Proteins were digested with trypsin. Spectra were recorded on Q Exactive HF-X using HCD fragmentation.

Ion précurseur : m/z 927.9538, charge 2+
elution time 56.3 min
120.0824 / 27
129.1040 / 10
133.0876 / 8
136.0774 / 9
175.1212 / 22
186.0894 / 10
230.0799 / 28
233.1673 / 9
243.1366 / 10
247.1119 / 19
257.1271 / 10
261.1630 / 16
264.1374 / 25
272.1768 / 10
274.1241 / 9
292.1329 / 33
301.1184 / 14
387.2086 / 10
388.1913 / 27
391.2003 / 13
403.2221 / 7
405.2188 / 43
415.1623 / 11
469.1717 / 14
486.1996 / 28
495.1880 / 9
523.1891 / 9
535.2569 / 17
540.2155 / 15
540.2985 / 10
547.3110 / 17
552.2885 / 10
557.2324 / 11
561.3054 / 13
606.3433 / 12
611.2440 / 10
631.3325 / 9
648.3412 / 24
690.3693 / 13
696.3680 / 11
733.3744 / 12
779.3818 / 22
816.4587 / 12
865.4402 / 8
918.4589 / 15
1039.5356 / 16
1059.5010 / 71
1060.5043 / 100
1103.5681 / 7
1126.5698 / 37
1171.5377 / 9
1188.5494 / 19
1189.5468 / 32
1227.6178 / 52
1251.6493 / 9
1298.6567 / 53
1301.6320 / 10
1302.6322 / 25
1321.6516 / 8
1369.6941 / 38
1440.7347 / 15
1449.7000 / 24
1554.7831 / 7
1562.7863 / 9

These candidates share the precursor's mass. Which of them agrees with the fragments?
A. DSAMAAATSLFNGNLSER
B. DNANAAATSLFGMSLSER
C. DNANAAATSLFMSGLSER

C - DNANAAATSLFMSGLSER.

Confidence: 0.90
Peak assignments: 120.0824 is Imm-F; 175.1212 is y1; 186.0894 is NA internal; 230.0799 is b2; 233.1673 is LF-CO internal; 257.1271 is ANA internal; 261.1630 is LF internal; 301.1184 is b3; 391.2003 is y3; 415.1623 is b4; 469.1717 is b5-NH3; 486.1996 is b5; 540.2155 is b6-NH3; 557.2324 is b6; 561.3054 is y5; 611.2440 is b7-NH3; 648.3412 is y6; 779.3818 is y7; 1039.5356 is y9; 1126.5698 is y10; 1189.5468 is b12-H2O; 1227.6178 is y11; 1298.6567 is y12; 1369.6941 is y13; 1440.7347 is y14; 1554.7831 is y15
Probably mixed in: QYLFLEPNDADMQIR [z=2] - 292.1329 is b2; 405.2188 is b3; 547.3110 is y4; 552.2885 is b4; 733.3744 is y6; 1059.5010 is y9; 1188.5494 is y10; 1301.6320 is y11